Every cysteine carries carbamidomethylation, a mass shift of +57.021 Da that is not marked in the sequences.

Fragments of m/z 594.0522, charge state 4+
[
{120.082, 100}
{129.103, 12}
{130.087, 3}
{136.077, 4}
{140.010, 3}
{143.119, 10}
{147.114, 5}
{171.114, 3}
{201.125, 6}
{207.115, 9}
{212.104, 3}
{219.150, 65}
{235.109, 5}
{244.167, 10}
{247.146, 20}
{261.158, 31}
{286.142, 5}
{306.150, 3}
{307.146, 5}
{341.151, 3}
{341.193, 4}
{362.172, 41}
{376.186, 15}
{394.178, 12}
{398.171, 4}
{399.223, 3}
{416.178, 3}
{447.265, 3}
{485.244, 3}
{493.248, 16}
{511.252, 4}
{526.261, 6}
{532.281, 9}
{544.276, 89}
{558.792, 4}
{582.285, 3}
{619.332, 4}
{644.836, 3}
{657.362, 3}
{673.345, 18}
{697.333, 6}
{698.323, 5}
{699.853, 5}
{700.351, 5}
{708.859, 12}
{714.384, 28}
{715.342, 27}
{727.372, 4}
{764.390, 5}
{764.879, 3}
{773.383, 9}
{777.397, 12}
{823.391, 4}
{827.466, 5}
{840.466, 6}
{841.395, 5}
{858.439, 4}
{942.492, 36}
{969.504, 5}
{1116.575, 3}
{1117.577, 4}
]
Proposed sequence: QTSPPFGLEAGTAFELKEEGHK (prob. 99%)
Modified residues: none | Precursor mass error: +6.3 ppm | Share of listed intensity explained: 50% | Bonds covered: 13 of 21 | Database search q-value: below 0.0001 | Protein's organism: Arabidopsis thaliana | Neutral mass: 2372.180 Da
Interpreted peaks:
| m/z | ion |
|---|---|
| 147.114 | y1 |
| 341.193 | y3 |
| 727.372 | y6 |
| 840.466 | y7 |
| 969.504 | y8 |
| 1116.575 | y9 |
| 558.792 | y9^2 |
| 644.836 | y11^2 |
| 673.345 | y12^2 |
| 708.859 | y13^2 |
| 773.383 | y14^2 |
| 858.439 | y16^2 |
| 511.252 | b5 |
| 715.342 | b7 |
| 129.103 | y1-18 |
| 130.087 | y1-17 |
| 699.853 | y13-18^2 |
| 700.351 | y13-17^2 |
| 764.390 | y14-18^2 |
| 764.879 | y14-17^2 |
| 212.104 | b2-18 |
| 493.248 | b5-18 |
| 697.333 | b7-18 |
| 698.323 | b7-17 |
| 286.142 | int TSP |
| 544.276 | int PFGLE |
| 120.082 | F immonium |
| 1117.577 | y9+i |

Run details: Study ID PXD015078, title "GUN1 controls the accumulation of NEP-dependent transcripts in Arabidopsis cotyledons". Sample source (organism): Arabidopsis thaliana. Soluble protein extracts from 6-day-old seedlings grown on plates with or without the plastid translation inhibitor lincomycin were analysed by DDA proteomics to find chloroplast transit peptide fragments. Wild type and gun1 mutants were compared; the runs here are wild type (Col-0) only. Sample conditions: strain: Col-0; genotype: wild type; material: seedlings (cotyledons); treatment: lincomycin; time: 6 days after sowing; extract: soluble protein fraction. The peptides result from digestion with trypsin. Which instrument? Q Exactive.